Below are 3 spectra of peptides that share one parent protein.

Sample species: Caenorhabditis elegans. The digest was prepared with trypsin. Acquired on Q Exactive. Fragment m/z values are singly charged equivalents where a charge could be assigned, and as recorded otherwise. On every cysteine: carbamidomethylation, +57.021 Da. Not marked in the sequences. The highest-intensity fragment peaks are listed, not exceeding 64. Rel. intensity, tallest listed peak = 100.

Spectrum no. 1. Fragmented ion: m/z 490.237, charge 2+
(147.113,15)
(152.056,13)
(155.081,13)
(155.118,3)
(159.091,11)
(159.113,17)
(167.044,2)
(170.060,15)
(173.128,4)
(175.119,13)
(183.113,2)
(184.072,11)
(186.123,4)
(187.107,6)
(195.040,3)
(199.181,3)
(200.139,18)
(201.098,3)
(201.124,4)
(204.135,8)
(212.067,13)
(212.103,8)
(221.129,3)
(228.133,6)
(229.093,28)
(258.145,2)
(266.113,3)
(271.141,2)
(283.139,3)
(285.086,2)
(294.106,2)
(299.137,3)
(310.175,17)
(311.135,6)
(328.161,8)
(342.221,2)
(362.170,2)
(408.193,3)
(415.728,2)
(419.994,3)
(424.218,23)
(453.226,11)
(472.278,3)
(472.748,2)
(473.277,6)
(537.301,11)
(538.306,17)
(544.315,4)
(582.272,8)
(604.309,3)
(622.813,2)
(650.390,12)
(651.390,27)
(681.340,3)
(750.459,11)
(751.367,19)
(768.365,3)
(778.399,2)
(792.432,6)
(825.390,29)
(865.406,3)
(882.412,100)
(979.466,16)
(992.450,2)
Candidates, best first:
1. PGGSVEFMR	confident
Fragment assignments:
- b(2), 155.081
- y(1), 175.119
- b(3), 212.103
- a(4), 271.141
- b(4), 299.137
- y(3), 453.226
- y(4), 582.272
- y(5), 681.340
- y(6), 768.365
- y(7), 825.390
- y(8), 882.412
- prec, 979.466

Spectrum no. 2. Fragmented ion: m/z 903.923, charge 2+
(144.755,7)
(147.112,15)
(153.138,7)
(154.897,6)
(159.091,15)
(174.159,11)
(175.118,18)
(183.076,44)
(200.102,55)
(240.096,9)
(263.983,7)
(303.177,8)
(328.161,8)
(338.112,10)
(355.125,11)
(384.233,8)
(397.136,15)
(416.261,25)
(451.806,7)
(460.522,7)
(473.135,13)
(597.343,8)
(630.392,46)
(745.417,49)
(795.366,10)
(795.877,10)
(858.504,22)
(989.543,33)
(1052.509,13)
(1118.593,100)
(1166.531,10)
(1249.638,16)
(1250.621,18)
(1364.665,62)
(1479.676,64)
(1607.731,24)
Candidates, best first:
1. AQQDN[Deamidated]MEMLDTILQR	confident
Fragment assignments:
- y(1), 175.118
- b(2)-NH3, 183.076
- b(2), 200.102
- y(2), 303.177
- b(3), 328.161
- y(3), 416.261
- y(5), 630.392
- y(6), 745.417
- y(13)-H2O++, 795.366
- y(7), 858.504
- y(8), 989.543
- y(9), 1118.593
- y(12), 1479.676
- y(13), 1607.731

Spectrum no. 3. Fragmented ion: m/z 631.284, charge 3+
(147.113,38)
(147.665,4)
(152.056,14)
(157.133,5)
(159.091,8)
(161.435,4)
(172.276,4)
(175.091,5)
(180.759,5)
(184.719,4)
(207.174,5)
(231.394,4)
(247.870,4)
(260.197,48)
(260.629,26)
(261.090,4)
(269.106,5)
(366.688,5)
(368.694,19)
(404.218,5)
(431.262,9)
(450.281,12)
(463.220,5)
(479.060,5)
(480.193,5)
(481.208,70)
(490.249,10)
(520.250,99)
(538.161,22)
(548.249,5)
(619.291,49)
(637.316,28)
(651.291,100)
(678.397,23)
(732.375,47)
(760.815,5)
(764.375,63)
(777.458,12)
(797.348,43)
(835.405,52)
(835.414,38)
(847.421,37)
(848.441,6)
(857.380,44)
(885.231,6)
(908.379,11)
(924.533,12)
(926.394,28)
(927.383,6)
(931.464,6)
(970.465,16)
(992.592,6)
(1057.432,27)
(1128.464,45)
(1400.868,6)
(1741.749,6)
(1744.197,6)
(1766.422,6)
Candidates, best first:
1. PGIDHMLAMECFDDIK	confident
Fragment assignments:
- y(1), 147.113
- y(2), 260.197
- b(5)++, 260.629
- int ME, 261.090
- int HM, 269.106
- y(4), 490.249
- b(5), 520.250
- int CFDD, 538.161
- b(10)++, 548.249
- y(5), 637.316
- b(6), 651.291
- b(7), 764.375
- y(6), 797.348
- b(8), 835.414
- y(7)-H2O, 908.379
- y(7), 926.394
- y(8), 1057.432
- y(9), 1128.464

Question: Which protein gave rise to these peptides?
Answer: Saccharopine dehydrogenase (aass-1, U4PFH6).

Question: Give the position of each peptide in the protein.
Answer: AQQDNMEMLDTILQR (121-135), PGGSVEFMR (381-389), PGIDHMLAMECFDDIK (633-648).

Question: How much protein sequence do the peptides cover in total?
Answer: 40 of 952 residues covered (4%).